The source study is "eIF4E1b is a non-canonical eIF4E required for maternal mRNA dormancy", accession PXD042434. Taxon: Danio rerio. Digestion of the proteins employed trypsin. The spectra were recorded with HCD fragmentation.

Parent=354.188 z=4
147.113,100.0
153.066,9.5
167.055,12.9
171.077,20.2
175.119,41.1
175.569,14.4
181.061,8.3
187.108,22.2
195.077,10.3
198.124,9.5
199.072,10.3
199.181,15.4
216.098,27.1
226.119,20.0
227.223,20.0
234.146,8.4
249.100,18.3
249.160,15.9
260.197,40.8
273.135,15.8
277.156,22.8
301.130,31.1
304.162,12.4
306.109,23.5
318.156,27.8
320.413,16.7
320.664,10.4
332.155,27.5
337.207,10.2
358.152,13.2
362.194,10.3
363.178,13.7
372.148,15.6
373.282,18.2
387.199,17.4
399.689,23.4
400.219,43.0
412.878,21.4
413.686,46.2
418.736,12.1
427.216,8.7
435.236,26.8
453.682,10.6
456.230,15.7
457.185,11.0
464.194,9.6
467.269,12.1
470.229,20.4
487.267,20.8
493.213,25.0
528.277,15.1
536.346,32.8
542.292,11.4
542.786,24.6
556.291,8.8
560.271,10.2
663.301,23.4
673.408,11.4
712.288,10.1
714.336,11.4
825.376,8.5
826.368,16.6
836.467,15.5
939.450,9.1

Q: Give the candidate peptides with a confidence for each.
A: TNPQHYHYLIK, high

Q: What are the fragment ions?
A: 147.11 (y_1), 199.07 (b_2-NH3), 216.10 (b_2), 260.20 (y_2), 337.21 (y_5^2), 363.18 (internal PQH), 373.28 (y_3), 400.22 (y_9^3), 418.74 (y_6^2), 464.19 (internal YHY), 487.27 (y_7^2), 536.35 (y_4), 542.79 (y_8-NH3^2), 663.30 (internal PQHYH), 673.41 (y_5), 826.37 (internal PQHYHY), 836.47 (y_6)

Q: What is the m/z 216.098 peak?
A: m/z 216.098 is assigned as b_2, that is, the first 2 residues (TN), charge 1+.